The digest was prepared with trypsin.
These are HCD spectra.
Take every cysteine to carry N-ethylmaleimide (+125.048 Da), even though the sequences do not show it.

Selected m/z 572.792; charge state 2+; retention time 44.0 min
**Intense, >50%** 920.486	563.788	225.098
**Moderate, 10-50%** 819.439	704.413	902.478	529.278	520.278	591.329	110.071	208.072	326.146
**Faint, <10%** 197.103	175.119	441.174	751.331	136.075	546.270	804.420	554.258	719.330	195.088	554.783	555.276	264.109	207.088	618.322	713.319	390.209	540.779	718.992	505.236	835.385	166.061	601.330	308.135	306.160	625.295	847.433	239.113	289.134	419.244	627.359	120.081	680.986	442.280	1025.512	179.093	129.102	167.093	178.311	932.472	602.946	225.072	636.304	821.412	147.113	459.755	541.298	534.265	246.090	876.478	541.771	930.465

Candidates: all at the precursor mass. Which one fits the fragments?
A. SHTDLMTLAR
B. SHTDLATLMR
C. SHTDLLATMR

B; SHTDLATLMR.

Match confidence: 0.99
Fragment assignments: 175.12: y1; 306.16: y2; 419.24: y3; 591.33: y5; 704.41: y6; 819.44: y7; 920.49: y8; 529.28: y9++; 225.10: b2; 326.15: b3; 441.17: b4; 554.26: b5; 625.30: b6; 289.13: y2-NH3; 902.48: y8-H2O; 207.09: b2-H2O; 308.14: b3-H2O; 821.41: b8-H2O; 197.10: a2; 563.79: prec-H2O++; 239.11: internal HT; 110.07: Imm-H